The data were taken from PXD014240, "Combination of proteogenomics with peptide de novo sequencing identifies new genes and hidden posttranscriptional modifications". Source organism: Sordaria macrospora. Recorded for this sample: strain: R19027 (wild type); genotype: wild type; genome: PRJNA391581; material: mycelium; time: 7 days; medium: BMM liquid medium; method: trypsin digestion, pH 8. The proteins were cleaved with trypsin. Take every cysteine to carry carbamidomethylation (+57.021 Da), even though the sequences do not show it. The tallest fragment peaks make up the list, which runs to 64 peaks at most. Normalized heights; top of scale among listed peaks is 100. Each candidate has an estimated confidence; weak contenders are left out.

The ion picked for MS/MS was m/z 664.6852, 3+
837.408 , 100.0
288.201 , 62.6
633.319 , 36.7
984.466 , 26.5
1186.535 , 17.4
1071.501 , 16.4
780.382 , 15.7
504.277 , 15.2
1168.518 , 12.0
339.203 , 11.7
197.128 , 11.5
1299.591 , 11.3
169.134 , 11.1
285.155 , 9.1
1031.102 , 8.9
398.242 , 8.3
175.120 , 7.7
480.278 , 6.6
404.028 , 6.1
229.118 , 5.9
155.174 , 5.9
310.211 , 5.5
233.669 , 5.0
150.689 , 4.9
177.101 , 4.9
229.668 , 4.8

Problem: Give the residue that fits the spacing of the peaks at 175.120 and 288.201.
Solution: Observed 113.081, residue mass 113.084, matched to leucine or isoleucine (L/I).

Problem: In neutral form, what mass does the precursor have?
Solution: 1991.034 Da, calculated as (m/z − 1.00728) × 3.

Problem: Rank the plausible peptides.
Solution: VNGLLPVIDSFGFETDLR (99%)

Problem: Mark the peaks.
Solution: 837.408 = y7 | 288.201 = y2 | 633.319 = y5 | 984.466 = y8 | 1186.535 = y10 | 1071.501 = y9 | 780.382 = y6 | 504.277 = y4 | 1168.518 = y10-H2O | 197.128 = int(PV) | 169.134 = int(PV-CO) | 285.155 = int(NGL) | 175.120 = y1 | 480.278 = b5-NH3 | 229.118 = int(ID) | 310.211 = int(LPV)

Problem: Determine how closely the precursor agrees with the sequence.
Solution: From the calculated m/z, 664.6861, an error of -1.3 ppm follows.

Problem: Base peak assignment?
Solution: The peak at m/z 837.408 is the ion y7, which here means the last 7 residues (GFETDLR), charge 1+.